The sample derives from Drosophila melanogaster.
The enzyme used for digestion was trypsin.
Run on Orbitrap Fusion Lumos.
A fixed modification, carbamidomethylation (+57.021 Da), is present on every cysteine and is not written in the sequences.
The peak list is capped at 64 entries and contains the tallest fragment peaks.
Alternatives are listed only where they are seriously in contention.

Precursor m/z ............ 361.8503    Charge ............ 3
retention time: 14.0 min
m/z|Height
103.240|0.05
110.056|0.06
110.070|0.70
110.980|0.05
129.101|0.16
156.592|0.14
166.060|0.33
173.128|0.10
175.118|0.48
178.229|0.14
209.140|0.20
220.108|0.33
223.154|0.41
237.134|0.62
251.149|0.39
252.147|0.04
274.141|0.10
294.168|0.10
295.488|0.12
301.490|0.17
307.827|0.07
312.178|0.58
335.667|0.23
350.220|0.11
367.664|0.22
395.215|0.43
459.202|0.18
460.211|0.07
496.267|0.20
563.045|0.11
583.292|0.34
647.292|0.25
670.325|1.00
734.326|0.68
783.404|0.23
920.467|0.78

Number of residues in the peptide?
It has 9 residues.

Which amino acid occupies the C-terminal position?
R, arginine.

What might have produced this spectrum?
VHISSTM[Oxidation]HR [very strong, 99%]

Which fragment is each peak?
imm H 110.070 | y2^2 156.592 | y1 175.118 | a2 209.140 | b2 237.134 | y2-H2O 294.168 | y2 312.178 | y6-CH4SO^2 335.667 | b3 350.220 | y6^2 367.664 | y3-CH4SO 395.215 | y5-CH4SO 583.292 | y5 647.292 | y6-CH4SO 670.325 | y6 734.326 | y7-CH4SO 783.404 | y8-CH4SO 920.467